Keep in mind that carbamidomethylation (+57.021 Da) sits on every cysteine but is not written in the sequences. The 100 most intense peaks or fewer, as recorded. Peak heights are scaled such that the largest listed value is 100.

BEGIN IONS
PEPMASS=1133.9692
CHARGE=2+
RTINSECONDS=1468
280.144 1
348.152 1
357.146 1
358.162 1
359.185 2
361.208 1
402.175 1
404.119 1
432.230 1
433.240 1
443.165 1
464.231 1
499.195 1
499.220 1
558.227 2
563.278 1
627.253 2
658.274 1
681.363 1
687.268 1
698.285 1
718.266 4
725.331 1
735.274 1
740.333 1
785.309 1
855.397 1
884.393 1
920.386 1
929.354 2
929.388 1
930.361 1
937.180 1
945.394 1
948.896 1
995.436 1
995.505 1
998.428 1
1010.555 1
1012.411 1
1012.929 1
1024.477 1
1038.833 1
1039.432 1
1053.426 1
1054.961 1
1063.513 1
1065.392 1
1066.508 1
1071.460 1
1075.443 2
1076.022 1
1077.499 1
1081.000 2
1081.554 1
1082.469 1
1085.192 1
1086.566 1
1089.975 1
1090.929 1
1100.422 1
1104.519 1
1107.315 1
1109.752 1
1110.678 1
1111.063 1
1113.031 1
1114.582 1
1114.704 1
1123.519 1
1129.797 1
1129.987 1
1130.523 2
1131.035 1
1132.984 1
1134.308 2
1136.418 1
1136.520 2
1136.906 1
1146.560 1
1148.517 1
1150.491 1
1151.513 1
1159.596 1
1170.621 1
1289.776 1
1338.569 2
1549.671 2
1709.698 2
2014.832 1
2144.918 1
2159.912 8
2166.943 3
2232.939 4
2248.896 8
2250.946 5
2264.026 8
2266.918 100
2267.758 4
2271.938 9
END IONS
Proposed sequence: AGDWQCPNPGCGNQNFAW[Dioxidation]R
Chance of being right: 35%
Also possible: none
Precursor neutral mass: 2265.924 Da
Fragment annotation: 464.231 (y3+ +AW[Dioxidation]R); 725.331 (y5+ +NF); 1024.477 (y8+ +GNQ); 1338.569 (y11+ +PGC); 1549.671 (y13+ +PN); 1709.698 (y14+ +C); 1012.411 (y16++ +WQ); 558.227 (b5+); 718.266 (b6+ +C); 929.354 (b8+ +PN); 2266.918 (precursor+); 930.361 (b8+ isotope)

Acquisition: The sample originates from Mus musculus. Sample details: material: bone marrow myeloma cells; treatment: immunoprecipitation with anti-YBX1 antibody; extract: YBX1 immunoprecipitate, in-gel trypsin digest. Digestion of the proteins employed trypsin. Fragmentation by CID; spectra measured on Q Exactive HF.